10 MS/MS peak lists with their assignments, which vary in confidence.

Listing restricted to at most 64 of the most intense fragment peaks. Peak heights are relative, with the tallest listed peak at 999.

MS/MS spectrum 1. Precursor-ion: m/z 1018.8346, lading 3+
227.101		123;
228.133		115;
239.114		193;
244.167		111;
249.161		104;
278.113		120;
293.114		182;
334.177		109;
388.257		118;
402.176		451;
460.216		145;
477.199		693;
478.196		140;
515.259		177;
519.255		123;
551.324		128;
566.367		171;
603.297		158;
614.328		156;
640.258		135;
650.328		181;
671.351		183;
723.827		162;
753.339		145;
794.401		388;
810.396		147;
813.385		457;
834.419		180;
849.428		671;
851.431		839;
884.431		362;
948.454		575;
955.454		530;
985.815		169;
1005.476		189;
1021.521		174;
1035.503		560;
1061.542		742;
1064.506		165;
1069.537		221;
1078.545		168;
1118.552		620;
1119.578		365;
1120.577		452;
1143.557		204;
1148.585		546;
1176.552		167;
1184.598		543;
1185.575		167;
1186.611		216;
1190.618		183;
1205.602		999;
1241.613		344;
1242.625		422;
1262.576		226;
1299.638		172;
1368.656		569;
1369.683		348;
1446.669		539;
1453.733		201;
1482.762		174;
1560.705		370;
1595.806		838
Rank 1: unassigned

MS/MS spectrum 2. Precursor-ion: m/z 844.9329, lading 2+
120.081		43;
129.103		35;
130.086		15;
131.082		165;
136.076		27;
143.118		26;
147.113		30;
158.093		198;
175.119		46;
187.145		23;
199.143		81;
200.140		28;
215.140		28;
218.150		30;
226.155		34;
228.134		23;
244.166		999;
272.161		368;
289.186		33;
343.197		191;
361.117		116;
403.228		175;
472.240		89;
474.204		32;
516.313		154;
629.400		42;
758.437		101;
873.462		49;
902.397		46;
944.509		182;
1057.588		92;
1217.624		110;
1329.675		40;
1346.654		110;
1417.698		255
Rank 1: (cam)-TIAEC(cam)LADELINAAK
Match confidence: about even, 55%
Lower-ranked matches: none
Fragment assignments: 147.113 -> y1, 218.150 -> y2, 289.186 -> y3, 403.228 -> y4, 516.313 -> y5, 629.400 -> y6, 758.437 -> y7, 873.462 -> y8, 944.509 -> y9, 1057.588 -> y10, 1217.624 -> y11, 1346.654 -> y12, 1417.698 -> y13, 272.161 -> b2, 343.197 -> b3, 472.240 -> b4, 129.103 -> y1-H2O, 130.086 -> y1-NH3, 200.140 -> y2-H2O, 131.082 -> a1, 244.166 -> a2, 228.134 -> int. IN, 361.117 -> int. AEC(cam), 474.204 -> int. IAEC(cam)

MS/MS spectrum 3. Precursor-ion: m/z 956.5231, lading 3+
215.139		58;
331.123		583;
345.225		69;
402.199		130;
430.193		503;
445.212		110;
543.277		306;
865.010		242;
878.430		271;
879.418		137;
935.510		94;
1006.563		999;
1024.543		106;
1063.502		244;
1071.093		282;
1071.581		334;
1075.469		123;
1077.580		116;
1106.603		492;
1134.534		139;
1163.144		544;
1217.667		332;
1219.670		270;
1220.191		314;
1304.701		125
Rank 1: (cam)-TGDVLLAEPADFESLLLSRPVLEGLR
Match confidence: less likely, 35%
Lower-ranked matches: none
Fragment assignments: 345.225 -> y3, 865.010 -> y15++, 1006.563 -> y18++, 1071.093 -> y19++, 1106.603 -> y20++, 1163.144 -> y21++, 1219.670 -> y22++, 331.123 -> b3, 430.193 -> b4, 543.277 -> b5, 1024.543 -> b10, 402.199 -> a4

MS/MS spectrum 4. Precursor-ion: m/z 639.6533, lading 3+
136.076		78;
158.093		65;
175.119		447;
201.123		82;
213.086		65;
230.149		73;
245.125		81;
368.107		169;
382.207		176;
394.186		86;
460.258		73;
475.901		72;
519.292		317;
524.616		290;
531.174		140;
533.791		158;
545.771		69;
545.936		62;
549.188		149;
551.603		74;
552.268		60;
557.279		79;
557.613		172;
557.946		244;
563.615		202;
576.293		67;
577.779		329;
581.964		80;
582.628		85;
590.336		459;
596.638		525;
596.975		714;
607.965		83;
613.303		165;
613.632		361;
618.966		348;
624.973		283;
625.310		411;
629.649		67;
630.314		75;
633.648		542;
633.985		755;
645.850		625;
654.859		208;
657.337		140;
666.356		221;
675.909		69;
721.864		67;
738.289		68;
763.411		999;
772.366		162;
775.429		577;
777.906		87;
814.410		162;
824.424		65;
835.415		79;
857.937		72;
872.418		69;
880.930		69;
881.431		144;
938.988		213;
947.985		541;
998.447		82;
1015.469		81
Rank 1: ETDLQELFRPFGSISR + a sodium ion in place of a proton (+21.982 Da) (site open)
Match confidence: highly likely, 90%
Lower-ranked matches: none
Fragment assignments: 175.119 -> y1, 519.292 -> y5, 666.356 -> y6, 763.411 -> y7, 382.207 -> y7++, 460.258 -> y8++, 533.791 -> y9++, 590.336 -> y10++, 654.859 -> y11++, 775.429 -> y13++, 368.107 -> b3, 738.289 -> b6, 998.447 -> b8, 577.779 -> b9++, 158.093 -> y1-NH3, 245.125 -> y2-NH3, 645.850 -> y11-H2O++, 824.424 -> y14-NH3++, 633.648 -> precursor-H2O+++, 633.985 -> precursor-NH3+++, 201.123 -> int. SI

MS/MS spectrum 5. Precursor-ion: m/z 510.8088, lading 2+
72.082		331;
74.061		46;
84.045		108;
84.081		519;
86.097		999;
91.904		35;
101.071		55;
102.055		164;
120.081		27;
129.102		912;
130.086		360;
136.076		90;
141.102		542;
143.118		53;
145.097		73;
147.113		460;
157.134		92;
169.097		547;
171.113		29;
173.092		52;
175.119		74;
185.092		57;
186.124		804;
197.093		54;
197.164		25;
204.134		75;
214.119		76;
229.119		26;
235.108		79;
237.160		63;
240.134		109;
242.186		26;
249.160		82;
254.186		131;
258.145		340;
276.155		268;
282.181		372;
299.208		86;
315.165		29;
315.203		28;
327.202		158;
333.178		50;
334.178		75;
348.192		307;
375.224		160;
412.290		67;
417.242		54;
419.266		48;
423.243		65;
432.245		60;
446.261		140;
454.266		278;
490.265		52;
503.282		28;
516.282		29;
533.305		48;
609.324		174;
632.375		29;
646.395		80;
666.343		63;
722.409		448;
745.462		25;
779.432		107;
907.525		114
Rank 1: IK(cam)LYAVEK
Match confidence: more likely than not, 75%
Lower-ranked matches: none
Fragment assignments: 147.113 -> y1, 276.155 -> y2, 375.224 -> y3, 446.261 -> y4, 609.324 -> y5, 722.409 -> y6, 907.525 -> y7, 454.266 -> y7++, 299.208 -> b2, 412.290 -> b3, 646.395 -> b5, 745.462 -> b6, 129.102 -> y1-H2O, 130.086 -> y1-NH3, 258.145 -> y2-H2O, 282.181 -> b2-NH3, 143.118 -> int. AV-CO, 171.113 -> int. AV, 229.119 -> int. VE, 235.108 -> int. YA, 334.178 -> int. YAV, 348.192 -> int. LYA, 533.305 -> int. K(cam)LYA, 72.082 -> Imm-V, 84.045 -> Imm-E-H2O, 84.081 -> Imm-K-NH3, 86.097 -> Imm-L/I, 102.055 -> Imm-E, 136.076 -> Imm-Y

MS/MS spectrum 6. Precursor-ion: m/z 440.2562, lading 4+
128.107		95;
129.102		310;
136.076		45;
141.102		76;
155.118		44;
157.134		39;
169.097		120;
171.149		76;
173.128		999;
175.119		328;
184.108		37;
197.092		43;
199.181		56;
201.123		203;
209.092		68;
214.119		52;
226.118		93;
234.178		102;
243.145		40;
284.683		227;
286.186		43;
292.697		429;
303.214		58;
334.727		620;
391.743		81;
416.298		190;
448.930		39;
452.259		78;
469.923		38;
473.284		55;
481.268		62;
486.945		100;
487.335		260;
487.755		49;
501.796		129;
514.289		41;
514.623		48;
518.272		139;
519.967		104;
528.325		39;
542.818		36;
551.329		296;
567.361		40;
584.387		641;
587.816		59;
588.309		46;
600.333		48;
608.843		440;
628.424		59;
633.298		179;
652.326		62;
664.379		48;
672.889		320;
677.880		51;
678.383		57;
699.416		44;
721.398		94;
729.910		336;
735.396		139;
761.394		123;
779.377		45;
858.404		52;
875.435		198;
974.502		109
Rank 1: unassigned

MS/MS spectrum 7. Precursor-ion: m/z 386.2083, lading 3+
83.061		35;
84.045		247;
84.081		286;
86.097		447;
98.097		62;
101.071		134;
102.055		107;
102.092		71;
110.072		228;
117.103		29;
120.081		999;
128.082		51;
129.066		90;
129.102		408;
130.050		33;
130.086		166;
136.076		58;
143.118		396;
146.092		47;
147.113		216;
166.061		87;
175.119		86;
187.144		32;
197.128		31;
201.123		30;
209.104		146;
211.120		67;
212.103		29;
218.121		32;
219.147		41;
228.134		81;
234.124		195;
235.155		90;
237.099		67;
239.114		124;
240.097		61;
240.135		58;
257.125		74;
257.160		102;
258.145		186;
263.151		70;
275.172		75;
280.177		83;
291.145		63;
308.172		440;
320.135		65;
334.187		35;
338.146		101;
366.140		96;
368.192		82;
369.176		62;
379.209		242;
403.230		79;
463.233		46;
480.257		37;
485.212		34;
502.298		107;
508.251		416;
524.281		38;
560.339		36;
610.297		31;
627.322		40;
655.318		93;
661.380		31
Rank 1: (cam)-IHAEFVQQK
Match confidence: about even, 45%
Lower-ranked matches: IH(cam)AEFVQQK - less likely, 30%
Localization is not certain.
Fragment assignments (top candidate): 147.113 -> y1, 275.172 -> y2, 403.230 -> y3, 502.298 -> y4, 308.172 -> b2, 379.209 -> b3, 508.251 -> b4, 655.318 -> b5, 129.102 -> y1-H2O, 130.086 -> y1-NH3, 257.160 -> y2-H2O, 258.145 -> y2-NH3, 143.118 -> a1, 280.177 -> a2, 480.257 -> a4, 627.322 -> a5, 209.104 -> int. HA, 228.134 -> int. VQ, 257.125 -> int. QQ, 320.135 -> int. HAE-H2O, 338.146 -> int. HAE, 485.212 -> int. HAEF, 84.045 -> Imm-E-H2O, 84.081 -> Imm-K-NH3, 86.097 -> Imm-L/I, 101.071 -> Imm-Q, 102.055 -> Imm-E, 110.072 -> Imm-H, 120.081 -> Imm-F

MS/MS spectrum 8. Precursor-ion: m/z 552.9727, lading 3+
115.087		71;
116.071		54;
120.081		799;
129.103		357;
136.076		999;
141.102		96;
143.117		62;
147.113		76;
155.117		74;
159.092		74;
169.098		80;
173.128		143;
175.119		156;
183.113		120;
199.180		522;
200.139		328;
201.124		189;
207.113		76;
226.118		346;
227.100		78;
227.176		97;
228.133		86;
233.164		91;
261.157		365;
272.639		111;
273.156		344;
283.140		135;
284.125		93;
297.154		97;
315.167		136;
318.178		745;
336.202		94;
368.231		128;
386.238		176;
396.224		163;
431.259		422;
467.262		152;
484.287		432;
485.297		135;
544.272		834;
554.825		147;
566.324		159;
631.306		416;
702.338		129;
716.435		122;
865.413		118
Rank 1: LLPQGLAVYASPE(cam)NK
Match confidence: more likely than not, 70%
Lower-ranked matches: none
Fragment assignments: 147.113 -> y1, 261.157 -> y2, 544.272 -> y4, 272.639 -> y4++, 631.306 -> y5, 702.338 -> y6, 865.413 -> y7, 227.176 -> b2, 129.103 -> y1-H2O, 199.180 -> a2, 283.140 -> int. PQG, 396.224 -> int. LPQG, 467.262 -> int. PQGLA, 136.076 -> Imm-Y

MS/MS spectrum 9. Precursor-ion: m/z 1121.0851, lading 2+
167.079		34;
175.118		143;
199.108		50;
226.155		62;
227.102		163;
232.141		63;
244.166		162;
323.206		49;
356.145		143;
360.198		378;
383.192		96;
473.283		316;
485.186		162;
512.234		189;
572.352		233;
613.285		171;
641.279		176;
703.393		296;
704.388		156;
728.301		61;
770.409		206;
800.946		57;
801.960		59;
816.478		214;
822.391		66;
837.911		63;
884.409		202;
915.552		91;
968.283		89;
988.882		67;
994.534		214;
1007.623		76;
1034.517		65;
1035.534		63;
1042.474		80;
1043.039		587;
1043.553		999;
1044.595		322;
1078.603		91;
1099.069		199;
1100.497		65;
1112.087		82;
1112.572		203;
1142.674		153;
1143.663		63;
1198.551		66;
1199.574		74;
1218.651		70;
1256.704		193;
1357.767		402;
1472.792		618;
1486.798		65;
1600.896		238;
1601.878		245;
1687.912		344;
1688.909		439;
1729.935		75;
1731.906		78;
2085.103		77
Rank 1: (cam)-VPEEEKDTNVQVLMVLGAGR
Match confidence: highly likely, 90%
Lower-ranked matches: none
Bonds covered: 17 of 19; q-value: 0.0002; Stretches of unproven order: P2-E3, G17-A18
Fragment assignments: 175.118 -> y1, 232.141 -> y2, 360.198 -> y4, 473.283 -> y5, 572.352 -> y6, 703.393 -> y7, 816.478 -> y8, 915.552 -> y9, 1142.674 -> y11, 1256.704 -> y12, 1357.767 -> y13, 1472.792 -> y14, 1600.896 -> y15, 800.946 -> y15++, 1729.935 -> y16, 1043.039 -> y19++, 383.192 -> b3, 512.234 -> b4, 641.279 -> b5, 884.409 -> b7, 1198.551 -> b10, 1034.517 -> y19-NH3++, 226.155 -> a2, 613.285 -> a5, 1112.087 -> precursor-H2O++, 1112.572 -> precursor-NH3++, 199.108 -> int. PE-CO, 227.102 -> int. PE, 356.145 -> int. PEE, 485.186 -> int. PEEE

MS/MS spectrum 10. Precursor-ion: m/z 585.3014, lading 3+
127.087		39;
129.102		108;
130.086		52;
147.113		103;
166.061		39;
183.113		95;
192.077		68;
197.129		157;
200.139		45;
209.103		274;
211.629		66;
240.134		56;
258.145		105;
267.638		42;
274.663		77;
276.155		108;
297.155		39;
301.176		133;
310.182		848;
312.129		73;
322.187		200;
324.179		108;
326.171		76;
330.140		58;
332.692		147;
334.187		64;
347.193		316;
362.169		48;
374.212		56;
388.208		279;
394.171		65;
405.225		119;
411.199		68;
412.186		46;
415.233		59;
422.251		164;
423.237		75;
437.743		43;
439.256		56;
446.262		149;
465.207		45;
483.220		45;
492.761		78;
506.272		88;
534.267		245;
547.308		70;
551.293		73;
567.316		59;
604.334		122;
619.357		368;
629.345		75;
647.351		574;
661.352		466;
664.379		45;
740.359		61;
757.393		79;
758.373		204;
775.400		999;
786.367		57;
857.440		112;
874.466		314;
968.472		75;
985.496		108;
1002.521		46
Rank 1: unidentified

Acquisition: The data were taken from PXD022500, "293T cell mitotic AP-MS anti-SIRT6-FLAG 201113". The material is from Homo sapiens. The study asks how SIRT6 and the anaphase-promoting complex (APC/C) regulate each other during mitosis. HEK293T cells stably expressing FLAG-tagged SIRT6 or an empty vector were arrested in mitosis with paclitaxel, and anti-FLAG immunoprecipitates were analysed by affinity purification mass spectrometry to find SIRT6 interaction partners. The digest was prepared with trypsin. Fragmentation: HCD; instrument: Q Exactive HF.